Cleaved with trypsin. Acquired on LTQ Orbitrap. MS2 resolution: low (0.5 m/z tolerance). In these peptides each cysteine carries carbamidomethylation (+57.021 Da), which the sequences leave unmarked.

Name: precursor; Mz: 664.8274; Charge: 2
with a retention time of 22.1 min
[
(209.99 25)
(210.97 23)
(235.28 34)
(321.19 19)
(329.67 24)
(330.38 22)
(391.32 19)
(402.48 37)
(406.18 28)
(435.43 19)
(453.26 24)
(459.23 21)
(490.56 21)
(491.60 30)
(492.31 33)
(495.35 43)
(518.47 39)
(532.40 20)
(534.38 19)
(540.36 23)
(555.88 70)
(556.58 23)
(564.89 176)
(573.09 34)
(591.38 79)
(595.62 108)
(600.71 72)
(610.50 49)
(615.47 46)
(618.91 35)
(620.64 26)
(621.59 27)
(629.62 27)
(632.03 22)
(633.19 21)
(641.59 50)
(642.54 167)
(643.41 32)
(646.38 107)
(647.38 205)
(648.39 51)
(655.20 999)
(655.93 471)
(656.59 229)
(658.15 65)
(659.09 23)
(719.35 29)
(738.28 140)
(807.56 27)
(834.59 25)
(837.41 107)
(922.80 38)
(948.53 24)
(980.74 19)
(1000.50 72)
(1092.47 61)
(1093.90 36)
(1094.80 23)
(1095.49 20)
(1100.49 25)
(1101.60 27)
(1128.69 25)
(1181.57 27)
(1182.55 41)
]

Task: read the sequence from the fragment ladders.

The 2+ precursor at m/z 664.8274 corresponds to a neutral mass of 1327.640 Da.

Start at 19.018 (water plus a proton) and follow the y series from the C-terminus:
y(n) 495.35: +476.33 = a gap (residues unknown)
y(n) 738.28: +242.93 = tentatively D + K/Q, or E + N, or G + W, or R + S, order unknown
y(n) 837.41: +99.13 = V
y(n) 1000.50: +163.09 = Y
y(n) 1128.69: +128.19 = K/Q
Last y -> MH+ (whole peptide): 199.96 = tentatively A + E, or L/I + S, or T + V, order unknown

Starting from a proton (1.007), the b series reads from the N-terminus:
b(n) 492.31: +491.30 = a gap (residues unknown)
b(n) 591.38: +99.07 = V
b(n) 719.35: +127.97 = K/Q
b(n) 948.53: +229.18 = tentatively D + N, or K/Q + T, order unknown
b(n) 1095.49: +146.96 = F
b(n) 1182.55: +87.06 = S
Spacing between the final b ion and MH+ minus water: 128.09 = K/Q

b 719.35 plus y 495.35 differs from the neutral mass plus two protons by 114.95 = D
b 948.53 plus y 495.35 differs from the neutral mass plus two protons by 114.23 = N

Combined: [199.96](K/Q)YV(K/Q)DNFS(K/Q). These steps give only the mass of each gap.

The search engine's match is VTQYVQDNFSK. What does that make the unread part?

199.96 Da is VT, whose residues add up to 200.116.
The whole peptide comes to 1327.641 Da, against 1327.640 measured.

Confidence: 0.99
Explained peaks: 492.31 b4+, 495.35 y4+, 564.89 y9++, 591.38 b5+, 655.93 prec-H2O++, 719.35 b6+, 738.28 y6+, 837.41 y7+, 948.53 b8+, 1000.50 y8+, 1095.49 b9+, 1128.69 y9+, 1182.55 b10+